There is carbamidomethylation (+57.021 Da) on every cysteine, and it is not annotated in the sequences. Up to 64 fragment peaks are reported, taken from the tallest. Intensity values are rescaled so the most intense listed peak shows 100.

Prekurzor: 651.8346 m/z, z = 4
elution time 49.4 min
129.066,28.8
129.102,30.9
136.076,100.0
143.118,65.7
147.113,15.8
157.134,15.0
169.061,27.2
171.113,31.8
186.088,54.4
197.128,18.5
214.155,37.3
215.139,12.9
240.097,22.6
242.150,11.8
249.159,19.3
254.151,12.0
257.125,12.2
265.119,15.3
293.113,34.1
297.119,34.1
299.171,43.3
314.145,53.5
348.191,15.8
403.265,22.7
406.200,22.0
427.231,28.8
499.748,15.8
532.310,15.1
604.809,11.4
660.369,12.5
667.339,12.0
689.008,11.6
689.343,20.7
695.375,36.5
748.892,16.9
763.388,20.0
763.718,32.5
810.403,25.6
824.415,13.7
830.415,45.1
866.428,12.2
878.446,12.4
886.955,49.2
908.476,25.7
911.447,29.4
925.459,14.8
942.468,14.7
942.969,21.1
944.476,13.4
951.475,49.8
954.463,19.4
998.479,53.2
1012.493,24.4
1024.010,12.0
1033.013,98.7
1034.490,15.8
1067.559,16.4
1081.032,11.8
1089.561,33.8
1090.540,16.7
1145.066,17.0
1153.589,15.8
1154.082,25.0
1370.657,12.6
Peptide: IGQQIYELYKDQITTDYEK(+14.02)NK
Match confidence: high, 85%
Modified residues: methylation on K19; Intensity explained: 73%; Bonds covered: 15 of 20; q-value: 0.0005; Measured neutral mass: 2603.309 Da; Order not shown by the fragments: I1-G2, K10-I13, K19-N20
What each peak is:
129.066,28.8 ?
129.102,30.9 y1-H2O
136.076,100.0 imm Y
143.118,65.7 a2
147.113,15.8 y1
157.134,15.0 ?
169.061,27.2 ?
171.113,31.8 b2
186.088,54.4 internal GQ
197.128,18.5 internal IT-H2O
214.155,37.3 internal QI-CO
215.139,12.9 internal IT
240.097,22.6 ?
242.150,11.8 internal QI
249.159,19.3 ?
254.151,12.0 ?
257.125,12.2 internal QQ
265.119,15.3 internal YE-CO
293.113,34.1 internal YE
297.119,34.1 ?
299.171,43.3 b3
314.145,53.5 internal GQQ
348.191,15.8 y5++
403.265,22.7 y3
406.200,22.0 internal IYE
427.231,28.8 b4
499.748,15.8 ?
532.310,15.1 y4
604.809,11.4 ?
660.369,12.5 ?
667.339,12.0 b11-H2O++
689.008,11.6 y16+++
689.343,20.7 y16+++ 13C
695.375,36.5 y5
748.892,16.9 y12++
763.388,20.0 ?
763.718,32.5 ?
810.403,25.6 y6
824.415,13.7 ?
830.415,45.1 y13++
866.428,12.2 ?
878.446,12.4 y14-NH3++
886.955,49.2 y14++
908.476,25.7 ?
911.447,29.4 y7
925.459,14.8 ?
942.468,14.7 y15-H2O++
942.969,21.1 y15-NH3++
944.476,13.4 ?
951.475,49.8 y15++
954.463,19.4 ?
998.479,53.2 ?
1012.493,24.4 y8
1024.010,12.0 y16-H2O++
1033.013,98.7 y16++
1034.490,15.8 ?
1067.559,16.4 ?
1081.032,11.8 y17-NH3++
1089.561,33.8 y17++
1090.540,16.7 b9-H2O
1145.066,17.0 y18-NH3++
1153.589,15.8 y18++
1154.082,25.0 y18++ 13C
1370.657,12.6 ?

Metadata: The sample was digested using trypsin. Mass spectrometer: Orbitrap Exploris 480. Fragmentation method: HCD.